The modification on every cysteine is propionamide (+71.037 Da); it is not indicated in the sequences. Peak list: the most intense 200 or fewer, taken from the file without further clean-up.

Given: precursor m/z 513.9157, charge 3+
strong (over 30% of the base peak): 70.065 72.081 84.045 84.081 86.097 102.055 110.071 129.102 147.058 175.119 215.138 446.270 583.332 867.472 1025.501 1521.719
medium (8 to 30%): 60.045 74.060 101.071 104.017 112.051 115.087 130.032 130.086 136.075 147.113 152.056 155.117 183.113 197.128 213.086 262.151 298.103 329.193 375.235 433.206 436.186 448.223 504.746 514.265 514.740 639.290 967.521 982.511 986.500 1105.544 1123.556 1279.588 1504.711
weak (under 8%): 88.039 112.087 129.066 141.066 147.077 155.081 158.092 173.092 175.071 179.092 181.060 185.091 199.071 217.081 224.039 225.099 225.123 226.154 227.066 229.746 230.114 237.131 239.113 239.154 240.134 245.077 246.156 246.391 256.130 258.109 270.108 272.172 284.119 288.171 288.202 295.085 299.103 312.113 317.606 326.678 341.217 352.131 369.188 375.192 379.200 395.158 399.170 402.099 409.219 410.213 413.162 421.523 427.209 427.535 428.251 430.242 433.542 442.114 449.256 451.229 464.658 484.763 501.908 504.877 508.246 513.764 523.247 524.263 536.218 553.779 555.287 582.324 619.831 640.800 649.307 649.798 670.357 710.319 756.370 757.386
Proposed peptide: ELCHTQSSHASLR
Match probability: 99%
Modifications: only the fixed ones; Chemical formula: C62H102N22O22S; Error: -0.5 ppm; Share of listed intensity explained: 40%; Bond coverage: 10 of 12; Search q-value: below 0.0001; Protein: Ribosome-binding protein 1 (RRBP1, Q9P2E9); Position in protein: 890-902; Species: Homo sapiens; Measured neutral mass: 1538.725 Da; Order taken from the database: E1-L2, T5-Q6
Ion assignments: immonium S (60.05) | immonium T (74.06) | immonium E-H2O (84.05) | immonium L/I (86.10) | immonium Q (101.07) | a(1) (102.06) | immonium H (110.07) | immonium R-NH3 (112.09) | y(1)-NH3 (158.09) | y(1) (175.12) | a(2) (215.14) | b(2)-H2O (225.12) | y(2) (288.20) | y(6)-H2O^2+ (326.68) | y(10)^3+ (375.19) | y(3) (375.24) | y(7)^2+ (379.20) | b(3)-H2O (399.17) | internal-HASL (409.22) | y(4)-H2O (428.25) | y(11)^3+ (433.21) | y(11)^3+ iso1 (433.54) | y(4) (446.27) | precursor-NH3^3+ (508.25) | b(4)-H2O (536.22) | y(5) (583.33) | y(11)-NH3^2+ (640.80) | y(11)^2+ (649.31) | y(6) (670.36) | y(7) (757.39) | y(9) (986.50) | y(10)-H2O (1105.54) | y(10) (1123.56) | y(11)-H2O (1279.59)

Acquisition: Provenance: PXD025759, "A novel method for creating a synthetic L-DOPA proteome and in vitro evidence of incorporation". The sample material stems from Homo sapiens. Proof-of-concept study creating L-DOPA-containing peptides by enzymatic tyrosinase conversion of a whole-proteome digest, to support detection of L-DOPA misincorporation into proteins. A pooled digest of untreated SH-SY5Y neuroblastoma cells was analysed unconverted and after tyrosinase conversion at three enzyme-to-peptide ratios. Experimental condition: strain: SH-SY5Y; material: cell lysate tryptic digest (pooled, untreated cells); treatment: none (unconverted control digest); dose: none. For digestion, trypsin was used. MS used: Q Exactive.